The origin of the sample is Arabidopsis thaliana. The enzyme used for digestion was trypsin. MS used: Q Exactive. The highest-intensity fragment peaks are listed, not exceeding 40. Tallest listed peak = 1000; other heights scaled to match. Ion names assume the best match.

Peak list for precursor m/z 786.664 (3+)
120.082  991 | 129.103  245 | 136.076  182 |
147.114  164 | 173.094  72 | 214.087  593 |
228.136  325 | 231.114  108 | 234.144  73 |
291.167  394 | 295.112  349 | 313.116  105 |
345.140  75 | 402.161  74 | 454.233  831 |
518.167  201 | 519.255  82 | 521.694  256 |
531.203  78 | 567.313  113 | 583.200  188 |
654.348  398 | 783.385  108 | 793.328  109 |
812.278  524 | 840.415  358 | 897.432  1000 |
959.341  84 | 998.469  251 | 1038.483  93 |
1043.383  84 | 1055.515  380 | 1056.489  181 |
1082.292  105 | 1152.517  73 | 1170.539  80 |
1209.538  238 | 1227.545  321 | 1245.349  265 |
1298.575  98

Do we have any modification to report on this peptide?
Yes, it is modified: oxidation on M2, carbamidomethylation on C3 and deamidation on N12.

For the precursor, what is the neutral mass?
First m/z − 1.00728, then × 3: 2356.970 Da.

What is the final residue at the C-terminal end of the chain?
The residue is lysine (K).

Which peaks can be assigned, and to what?
  897.432 y9
  120.082 imm. F
  454.233 y4
  812.278 b7
  654.348 y6
  291.167 y3
  1055.515 y11
  840.415 y8
  295.112 b2
  1227.545 y13
  998.469 y10
  129.103 y1-18
  1209.538 y13-18
  583.200 b4
  136.076 imm. Y
  147.114 y1
  567.313 y5
  231.114 b2-64
  783.385 y7
  1298.575 y14
  1038.483 y11-17
  959.341 b8
  519.255 y11-18(2+)
  1170.539 y12
  345.140 int TAGN(deam)
  234.144 y2
  1152.517 y12-18
  173.094 int TA

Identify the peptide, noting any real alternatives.
FM(ox)C(cam)QGGDFTAGN(deam)GTGGESIYGSK
Reliability: highly likely, 90%